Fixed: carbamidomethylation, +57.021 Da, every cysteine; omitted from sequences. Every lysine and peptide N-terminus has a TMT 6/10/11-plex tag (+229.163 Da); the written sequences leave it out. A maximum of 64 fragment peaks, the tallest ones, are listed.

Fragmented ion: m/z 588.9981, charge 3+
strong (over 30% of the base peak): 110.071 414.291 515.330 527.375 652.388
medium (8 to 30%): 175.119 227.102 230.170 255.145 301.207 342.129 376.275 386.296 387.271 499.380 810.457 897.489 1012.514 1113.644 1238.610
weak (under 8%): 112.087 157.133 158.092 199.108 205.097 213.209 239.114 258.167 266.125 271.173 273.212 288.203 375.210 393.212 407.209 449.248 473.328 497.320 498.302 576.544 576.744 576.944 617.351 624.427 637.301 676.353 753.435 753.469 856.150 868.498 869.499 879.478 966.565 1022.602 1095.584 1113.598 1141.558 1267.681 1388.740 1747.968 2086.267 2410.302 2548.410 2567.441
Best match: ALLPEDSGTHQVLR, 99%
Mods: only the fixed ones
Precursor mass error: -0.5 ppm
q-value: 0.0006
Protein: Polypeptide N-acetylgalactosaminyltransferase 5 (GALNT5, Q7Z7M9)
Taxon: Homo sapiens
Measured neutral mass: 1763.972 Da
Order taken from the database: none
Assigned peaks: 110.071 (Imm-H) | 112.087 (Imm-R-NH3) | 158.092 (y1-NH3) | 175.119 (y1) | 199.108 (int PE-CO) | 227.102 (int PE) | 230.170 (tag ion) | 239.114 (int TH) | 258.167 (y4++) | 266.125 (int HQ) | 271.173 (y2-NH3) | 273.212 (a1) | 288.203 (y2) | 301.207 (b1) | 342.129 (int PED) | 386.296 (a2) | 387.271 (y3) | 414.291 (b2) | 449.248 (y8++) | 497.320 (y4-H2O) | 498.302 (y4-NH3) | 499.380 (a3) | 515.330 (y4) | 527.375 (b3) | 624.427 (b4) | 652.388 (y5) | 676.353 (y12++) | 753.435 (y6) | 753.469 (b5) | 810.457 (y7) | 868.498 (b6) | 879.478 (y8-H2O) | 897.489 (y8) | 1012.514 (y9) | 1095.584 (b9-H2O) | 1113.598 (b9) | 1141.558 (y10) | 1238.610 (y11)

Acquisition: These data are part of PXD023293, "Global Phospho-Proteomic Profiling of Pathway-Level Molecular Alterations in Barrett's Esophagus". Organism(s): Homo sapiens. Conditions of this sample: material: esophageal biopsy; multiplexed: Barrett's esophagus, paired adjacent normal and non-Barrett's control biopsies. Enzymatic digestion was performed using trypsin. MS instrument: Q Exactive HF-X. Processing: isotope clusters collapsed and converted to charge 1; other peaks left as measured.